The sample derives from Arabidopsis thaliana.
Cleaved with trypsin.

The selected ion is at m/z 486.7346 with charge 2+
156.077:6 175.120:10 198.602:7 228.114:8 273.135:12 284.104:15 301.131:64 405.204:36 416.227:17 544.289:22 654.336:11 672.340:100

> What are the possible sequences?
YHQQGPSR
Certainty: very strong

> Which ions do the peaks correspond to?
y6 (672.340) | b2 (301.131) | y7²⁺ (405.204) | y5 (544.289) | y4 (416.227) | a2 (273.135) | y6-H2O (654.336) | y1 (175.120)

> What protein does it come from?
Pumilio homolog 5 (APUM5, Q9LJX4), residues 577 to 584 (other genes whose proteins hold it: 3).

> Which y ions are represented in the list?
y1, y4, y5, y6 and y7.